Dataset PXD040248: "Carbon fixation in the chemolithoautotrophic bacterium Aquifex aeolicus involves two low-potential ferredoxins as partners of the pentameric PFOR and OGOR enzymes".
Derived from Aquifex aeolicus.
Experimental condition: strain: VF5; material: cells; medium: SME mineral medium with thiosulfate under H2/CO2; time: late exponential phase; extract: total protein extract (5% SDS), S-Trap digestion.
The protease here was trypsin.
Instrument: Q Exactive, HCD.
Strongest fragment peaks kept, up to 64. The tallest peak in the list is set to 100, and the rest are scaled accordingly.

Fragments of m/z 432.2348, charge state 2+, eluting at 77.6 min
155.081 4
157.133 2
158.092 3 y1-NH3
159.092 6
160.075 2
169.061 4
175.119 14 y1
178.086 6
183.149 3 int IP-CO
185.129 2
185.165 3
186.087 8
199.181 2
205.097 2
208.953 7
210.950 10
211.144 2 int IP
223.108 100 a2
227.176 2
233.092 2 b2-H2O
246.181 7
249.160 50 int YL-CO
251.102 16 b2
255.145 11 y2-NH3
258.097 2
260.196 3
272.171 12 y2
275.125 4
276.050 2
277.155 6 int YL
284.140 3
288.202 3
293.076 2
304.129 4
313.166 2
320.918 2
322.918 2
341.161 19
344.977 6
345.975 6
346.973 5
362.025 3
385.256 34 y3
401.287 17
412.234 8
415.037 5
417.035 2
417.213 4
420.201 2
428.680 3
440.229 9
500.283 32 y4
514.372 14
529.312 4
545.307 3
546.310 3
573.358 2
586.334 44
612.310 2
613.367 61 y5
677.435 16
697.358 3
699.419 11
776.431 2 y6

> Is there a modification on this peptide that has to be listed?
No modification to report.

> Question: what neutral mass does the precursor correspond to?
Taking the proton mass 1.00728 off the m/z and then multiplying by 2 gives 862.455 Da.

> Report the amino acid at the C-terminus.
Arginine (R).

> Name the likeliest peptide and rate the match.
SYLDIPR (confidence 99%)

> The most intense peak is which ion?
The peak at m/z 223.108 is assigned to a2, which represents the first 2 residues (SY), charge 1+, minus CO.

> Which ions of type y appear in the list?
y1, y2, y3, y4, y5 and y6.

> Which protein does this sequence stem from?
Biotin carboxylase (accC1, O67580), residues 59 to 65.